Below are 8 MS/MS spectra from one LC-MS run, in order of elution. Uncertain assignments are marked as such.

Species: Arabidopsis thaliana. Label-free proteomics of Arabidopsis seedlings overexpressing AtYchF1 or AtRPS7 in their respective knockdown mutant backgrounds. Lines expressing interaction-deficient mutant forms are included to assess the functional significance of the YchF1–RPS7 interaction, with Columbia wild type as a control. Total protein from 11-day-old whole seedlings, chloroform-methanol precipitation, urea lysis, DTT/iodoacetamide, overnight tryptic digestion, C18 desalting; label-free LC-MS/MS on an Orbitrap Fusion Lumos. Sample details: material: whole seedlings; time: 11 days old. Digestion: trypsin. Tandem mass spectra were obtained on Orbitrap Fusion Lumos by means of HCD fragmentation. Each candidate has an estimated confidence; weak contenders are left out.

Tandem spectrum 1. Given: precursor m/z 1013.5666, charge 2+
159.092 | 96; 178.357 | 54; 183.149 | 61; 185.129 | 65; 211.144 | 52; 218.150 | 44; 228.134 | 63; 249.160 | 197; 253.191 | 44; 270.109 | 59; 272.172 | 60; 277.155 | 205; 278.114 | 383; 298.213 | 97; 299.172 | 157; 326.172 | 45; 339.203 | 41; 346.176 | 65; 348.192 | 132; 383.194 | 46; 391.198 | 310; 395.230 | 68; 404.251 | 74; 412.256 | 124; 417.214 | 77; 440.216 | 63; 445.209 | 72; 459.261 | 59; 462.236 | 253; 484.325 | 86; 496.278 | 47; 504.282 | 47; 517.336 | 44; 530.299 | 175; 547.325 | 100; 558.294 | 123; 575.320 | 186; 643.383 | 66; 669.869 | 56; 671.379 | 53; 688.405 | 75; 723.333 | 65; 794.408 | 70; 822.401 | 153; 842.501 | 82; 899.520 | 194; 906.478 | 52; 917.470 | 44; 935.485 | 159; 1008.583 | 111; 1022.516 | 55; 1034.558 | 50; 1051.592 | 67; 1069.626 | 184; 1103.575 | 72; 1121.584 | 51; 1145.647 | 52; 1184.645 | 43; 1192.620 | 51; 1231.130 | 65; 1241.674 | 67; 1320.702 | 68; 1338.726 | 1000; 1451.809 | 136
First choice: YNIALLPGDGIGPEVISVAK 99%
Matched intensity: 61%; Backbone bonds with an ion: 12 of 19
Peak identities: y2 +AK (218.150), y4 +SV (404.251), y5 +I (517.336), y8 +PEV (842.501), y9 +G (899.520), y11 +GI (1069.626), y13 +GD (1241.674), y14 +P (1338.726), y14++ (669.869), y15 +L (1451.809), b2 +YN (278.114), b3 +I (391.198), b4 +A (462.236), b5 +L (575.320), b6 +L (688.405), b4-NH3 (445.209), b5-NH3 (558.294), b6-NH3 (671.379), a5 (547.325), internal LP-CO (183.149), internal IA (185.129), internal LP (211.144), internal NI (228.134), internal PGD (270.109), internal IAL (298.213), internal NIA (299.172), internal PEV (326.172), internal LPGD (383.194), internal NIAL (412.256), internal PGDGI (440.216)

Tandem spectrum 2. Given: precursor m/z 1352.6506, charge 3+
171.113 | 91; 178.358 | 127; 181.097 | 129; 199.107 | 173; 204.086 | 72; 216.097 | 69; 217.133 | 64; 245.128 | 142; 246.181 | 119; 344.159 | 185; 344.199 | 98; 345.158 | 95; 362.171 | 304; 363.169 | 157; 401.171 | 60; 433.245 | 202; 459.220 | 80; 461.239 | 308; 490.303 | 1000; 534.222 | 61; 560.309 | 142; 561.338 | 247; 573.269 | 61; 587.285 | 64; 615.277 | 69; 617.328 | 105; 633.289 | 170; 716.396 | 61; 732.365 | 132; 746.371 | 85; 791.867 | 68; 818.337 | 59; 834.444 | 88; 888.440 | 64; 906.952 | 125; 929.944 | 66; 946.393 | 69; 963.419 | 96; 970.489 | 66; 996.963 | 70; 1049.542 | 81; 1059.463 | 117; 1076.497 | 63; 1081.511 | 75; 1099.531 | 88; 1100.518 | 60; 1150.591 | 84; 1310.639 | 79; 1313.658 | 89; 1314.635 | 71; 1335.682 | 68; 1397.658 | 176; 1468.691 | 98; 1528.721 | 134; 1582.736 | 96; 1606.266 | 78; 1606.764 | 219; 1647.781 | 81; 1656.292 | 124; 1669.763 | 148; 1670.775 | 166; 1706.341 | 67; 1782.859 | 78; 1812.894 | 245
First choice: GDIPTYVVGVNAELYSHEDTIISNASC[Carbamidomethyl]TTNC[Carbamidomethyl]LAPFVK 90%
Matched intensity: 52%; Backbone bonds with an ion: 14 of 36
Peak identities: y2 +VK (246.181), y4 +PF (490.303), y5 +A (561.338), y7 +C[Carbamidomethyl]L (834.444), y9 +TN (1049.542), y10 +T (1150.591), y11 +C[Carbamidomethyl] (1310.639), y12 +S (1397.658), y13 +A (1468.691), y14 +N (1582.736), y14++ (791.867), y15 +S (1669.763), y16 +I (1782.859), y29++ (1606.266), b7 (746.371), internal PTY-H2O (344.159), internal PFV (344.199), internal C[Carbamidomethyl]LA (345.158), internal PTY (362.171), internal PTYV (461.239), internal PTYVV (560.309), internal PTYVVG (617.328), y29++ isotope (1606.764), y15 isotope (1670.775)

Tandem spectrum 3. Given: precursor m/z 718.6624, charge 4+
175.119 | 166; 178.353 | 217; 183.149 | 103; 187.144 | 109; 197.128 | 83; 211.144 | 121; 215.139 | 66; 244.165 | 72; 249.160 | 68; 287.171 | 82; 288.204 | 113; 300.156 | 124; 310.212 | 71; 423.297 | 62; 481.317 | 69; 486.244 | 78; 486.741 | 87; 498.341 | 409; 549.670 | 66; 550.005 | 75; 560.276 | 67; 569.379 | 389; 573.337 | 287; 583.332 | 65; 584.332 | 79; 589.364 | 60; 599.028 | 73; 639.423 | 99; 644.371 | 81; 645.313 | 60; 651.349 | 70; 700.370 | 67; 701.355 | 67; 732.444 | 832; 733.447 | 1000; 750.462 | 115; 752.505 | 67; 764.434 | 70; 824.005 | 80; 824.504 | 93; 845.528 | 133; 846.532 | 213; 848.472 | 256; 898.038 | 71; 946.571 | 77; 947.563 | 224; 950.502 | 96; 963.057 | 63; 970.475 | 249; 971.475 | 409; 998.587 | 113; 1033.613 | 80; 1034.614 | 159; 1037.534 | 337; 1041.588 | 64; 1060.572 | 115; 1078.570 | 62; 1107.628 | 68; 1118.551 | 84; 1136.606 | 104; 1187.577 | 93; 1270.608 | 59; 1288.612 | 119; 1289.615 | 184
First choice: KLAVNLIPFPRLHFFMVGFAPLTSR 90%
Matched intensity: 18%; Backbone bonds with an ion: 10 of 24
Peak identities: y1 +R (175.119), y5 (573.337), y5++ (287.171), y6 +A (644.371), y8 +GF (848.472), y10 +MV (1078.570), y18++ (1060.572), b6 (639.423), b7 +I (752.505), b13++ (750.462), b14++ +F (824.005), b14+++ (549.670), b16++ +FM (963.057), b14+++ isotope (550.005), b14++ isotope (824.504)
Looks chimeric with: VPIIC[Carbamidomethyl]TGNDFSTLYAPLIR (3+, m/z 717.38): b2 (197.128), y2 (288.204), b3 (310.212), b4 (423.297), y4 (498.341), y5 (569.379), b5 (583.332), y6 (732.444), y7 (845.528), y8 (946.571), b9 (970.475), y9 (1033.613)

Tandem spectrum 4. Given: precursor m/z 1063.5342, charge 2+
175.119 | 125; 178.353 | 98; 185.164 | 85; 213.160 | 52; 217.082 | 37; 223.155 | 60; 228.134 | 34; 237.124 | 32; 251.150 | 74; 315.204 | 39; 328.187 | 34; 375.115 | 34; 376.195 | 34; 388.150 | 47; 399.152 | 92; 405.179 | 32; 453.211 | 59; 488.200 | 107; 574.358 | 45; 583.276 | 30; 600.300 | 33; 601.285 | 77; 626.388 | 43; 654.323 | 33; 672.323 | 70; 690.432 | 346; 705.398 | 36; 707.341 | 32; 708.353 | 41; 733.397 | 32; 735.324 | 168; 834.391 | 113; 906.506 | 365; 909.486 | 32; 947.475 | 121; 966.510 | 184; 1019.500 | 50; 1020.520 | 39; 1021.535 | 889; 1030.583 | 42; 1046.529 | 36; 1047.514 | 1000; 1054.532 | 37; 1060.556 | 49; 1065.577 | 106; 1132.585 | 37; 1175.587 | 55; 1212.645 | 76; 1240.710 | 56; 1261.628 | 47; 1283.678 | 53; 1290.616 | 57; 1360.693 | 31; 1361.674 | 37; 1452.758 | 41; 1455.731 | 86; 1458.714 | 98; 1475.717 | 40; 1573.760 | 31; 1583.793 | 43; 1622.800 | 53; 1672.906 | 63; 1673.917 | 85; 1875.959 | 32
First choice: LVDTNGAGDAFVGGFMSQLVK 99%
Matched intensity: 15%; Backbone bonds with an ion: 12 of 20
Peak identities: y5 (574.358), y6 +M (705.398), y8 +GF (909.486), y9 +G (966.510), y10 +V (1065.577), y11 +F (1212.645), y12 +A (1283.678), y14 +GD (1455.731), y16 +GA (1583.793), b2 +LV (213.160), b3 +D (328.187), b6 +TNG (600.300), b6-NH3 (583.276), a2 (185.164), parent-H2O++ (1054.532)

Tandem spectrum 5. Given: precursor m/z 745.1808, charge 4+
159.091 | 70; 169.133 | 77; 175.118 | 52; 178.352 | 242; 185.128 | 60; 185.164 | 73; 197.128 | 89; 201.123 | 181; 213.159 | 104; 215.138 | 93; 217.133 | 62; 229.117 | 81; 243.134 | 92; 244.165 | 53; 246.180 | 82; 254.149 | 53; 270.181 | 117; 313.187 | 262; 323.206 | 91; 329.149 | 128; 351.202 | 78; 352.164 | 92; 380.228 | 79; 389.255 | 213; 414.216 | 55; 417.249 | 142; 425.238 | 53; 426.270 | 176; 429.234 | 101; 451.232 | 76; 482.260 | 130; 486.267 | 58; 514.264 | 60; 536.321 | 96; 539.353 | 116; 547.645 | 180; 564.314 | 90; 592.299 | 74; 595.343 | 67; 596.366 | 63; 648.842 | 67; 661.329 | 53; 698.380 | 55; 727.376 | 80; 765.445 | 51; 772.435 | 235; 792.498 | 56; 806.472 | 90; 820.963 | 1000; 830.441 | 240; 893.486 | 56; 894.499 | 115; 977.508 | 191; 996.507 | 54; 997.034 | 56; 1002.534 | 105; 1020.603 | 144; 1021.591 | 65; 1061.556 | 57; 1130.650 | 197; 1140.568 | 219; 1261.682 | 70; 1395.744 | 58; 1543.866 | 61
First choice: IAQIIGPVLDVAFPPGKMPNIYNALVVK 99%
Matched intensity: 43%; Backbone bonds with an ion: 14 of 27; From protein: ATP synthase subunit beta, chloroplastic (atpB, P19366)
Peak identities: y2 +VK (246.180), y7 (806.472), y10 +PNI (1130.650), y11 +M (1261.682), y14 +PGK (1543.866), y14++ (772.435), y15++ +P (820.963), y15+++ (547.645), y16++ +F (894.499), b2 +IA (185.128), b3 +Q (313.187), b4 +I (426.270), b5 +I (539.353), b6 +G (596.366), b8 +PV (792.498), b10 +LD (1020.603), internal GPV (254.149), internal PPGK (380.228), internal PGKM (414.216), internal PVLD (425.238), internal PVLDVA (595.343)

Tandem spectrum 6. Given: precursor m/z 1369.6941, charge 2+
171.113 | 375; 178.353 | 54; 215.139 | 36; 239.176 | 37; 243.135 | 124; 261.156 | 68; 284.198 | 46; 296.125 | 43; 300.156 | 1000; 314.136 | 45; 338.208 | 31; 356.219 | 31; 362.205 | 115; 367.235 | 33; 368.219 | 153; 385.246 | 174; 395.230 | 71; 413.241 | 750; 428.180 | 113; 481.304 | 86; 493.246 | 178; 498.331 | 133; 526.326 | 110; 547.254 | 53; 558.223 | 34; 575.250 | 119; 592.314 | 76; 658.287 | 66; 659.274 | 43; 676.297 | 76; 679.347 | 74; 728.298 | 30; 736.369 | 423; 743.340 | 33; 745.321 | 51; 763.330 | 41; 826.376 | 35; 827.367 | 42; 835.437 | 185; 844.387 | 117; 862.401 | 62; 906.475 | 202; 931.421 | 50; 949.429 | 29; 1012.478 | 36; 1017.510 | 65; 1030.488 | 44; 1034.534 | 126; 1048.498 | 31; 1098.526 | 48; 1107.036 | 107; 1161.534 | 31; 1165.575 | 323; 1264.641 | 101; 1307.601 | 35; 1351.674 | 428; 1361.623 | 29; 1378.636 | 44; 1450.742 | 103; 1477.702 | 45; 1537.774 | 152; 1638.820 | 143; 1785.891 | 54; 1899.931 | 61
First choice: GLELIPSENFTSVSVMQAVGSVMTNK 99%
Matched intensity: 82%; Backbone bonds with an ion: 21 of 25
Peak identities: y2 +NK (261.156), y3 +T (362.205), y4 +M (493.246), y5 +V (592.314), y6 +S (679.347), y7 +G (736.369), y8 +V (835.437), y9 +A (906.475), y10 +Q (1034.534), y11 +M (1165.575), y12 +V (1264.641), y13 +S (1351.674), y14 +V (1450.742), y15 +S (1537.774), y16 +T (1638.820), y17 +F (1785.891), y18 +N (1899.931), y21++ +PSE (1107.036), b2 +GL (171.113), b3 +E (300.156), b4 +L (413.241), b5 +I (526.326), y10-NH3 (1017.510), y21-NH3++ (1098.526), b4-H2O (395.230), a4 (385.246), a5 (498.331), internal LE-CO (215.139), internal LE (243.135), internal PSE-H2O (296.125), internal PSE (314.136), internal LEL-H2O (338.208), internal LEL (356.219), internal PSEN (428.180), internal PSENF (575.250), internal PSENFT (676.297)

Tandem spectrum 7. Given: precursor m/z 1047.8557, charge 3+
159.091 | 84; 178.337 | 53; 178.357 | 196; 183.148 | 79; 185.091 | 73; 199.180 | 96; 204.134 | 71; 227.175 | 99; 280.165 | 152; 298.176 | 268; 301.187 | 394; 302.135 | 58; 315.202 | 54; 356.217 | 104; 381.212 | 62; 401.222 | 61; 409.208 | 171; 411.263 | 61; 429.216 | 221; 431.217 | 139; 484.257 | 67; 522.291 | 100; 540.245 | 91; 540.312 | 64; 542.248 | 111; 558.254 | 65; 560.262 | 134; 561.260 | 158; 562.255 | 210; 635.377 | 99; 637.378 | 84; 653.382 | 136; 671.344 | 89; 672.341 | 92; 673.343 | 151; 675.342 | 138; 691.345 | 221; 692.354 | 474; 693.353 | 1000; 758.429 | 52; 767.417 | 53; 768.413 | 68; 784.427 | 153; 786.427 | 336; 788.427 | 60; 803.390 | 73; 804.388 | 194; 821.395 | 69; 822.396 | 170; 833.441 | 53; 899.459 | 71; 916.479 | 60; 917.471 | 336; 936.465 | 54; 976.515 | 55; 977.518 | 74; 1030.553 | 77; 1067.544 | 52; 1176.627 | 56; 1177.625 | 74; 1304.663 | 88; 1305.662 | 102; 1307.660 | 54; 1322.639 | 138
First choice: GPIENLFDHIADPVANNAWAYATNFVPGK 60%; or other 40%
Peak identities: y2 +GK (204.134), y3 +P (301.187), y8 (833.441), y10 +AY (1067.544), b12 (1322.639), y12-NH3 (1307.660), y15-H2O++ (803.390), b18-NH3++ (936.465), imm W (159.091)

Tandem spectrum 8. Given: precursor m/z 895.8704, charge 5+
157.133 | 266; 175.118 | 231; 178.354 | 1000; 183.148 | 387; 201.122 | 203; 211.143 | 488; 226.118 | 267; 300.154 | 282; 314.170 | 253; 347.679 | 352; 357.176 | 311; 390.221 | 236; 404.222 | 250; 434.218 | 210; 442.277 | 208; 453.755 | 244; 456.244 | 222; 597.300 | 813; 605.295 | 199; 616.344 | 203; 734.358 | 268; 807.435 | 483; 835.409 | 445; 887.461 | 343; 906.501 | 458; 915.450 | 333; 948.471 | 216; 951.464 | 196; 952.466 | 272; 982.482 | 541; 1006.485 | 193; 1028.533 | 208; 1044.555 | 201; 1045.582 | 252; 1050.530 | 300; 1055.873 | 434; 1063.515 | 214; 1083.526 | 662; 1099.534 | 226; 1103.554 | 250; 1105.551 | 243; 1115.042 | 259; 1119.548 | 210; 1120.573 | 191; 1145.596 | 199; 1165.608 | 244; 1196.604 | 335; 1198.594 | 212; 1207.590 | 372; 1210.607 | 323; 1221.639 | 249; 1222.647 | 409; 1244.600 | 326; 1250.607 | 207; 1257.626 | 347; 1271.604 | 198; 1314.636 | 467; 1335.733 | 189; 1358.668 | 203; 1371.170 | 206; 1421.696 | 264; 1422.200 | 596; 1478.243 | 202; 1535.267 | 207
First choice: TPNAVNPLVLGSFPLLTIDVWEHAYYLDFQNRRPDYIK 60%; or other 40%
Peak identities: y18++ (1207.590), y20++ +DV (1314.636), y21++ +I (1371.170), y22++ +T (1421.696), y23++ +L (1478.243), y25+++ +PL (1055.873), b6 (597.300), b8 +PL (807.435), b9 +V (906.501), y8-NH3 (1044.555), y17-H2O++ (1105.551), y18-H2O++ (1198.594), y22++ isotope (1422.200)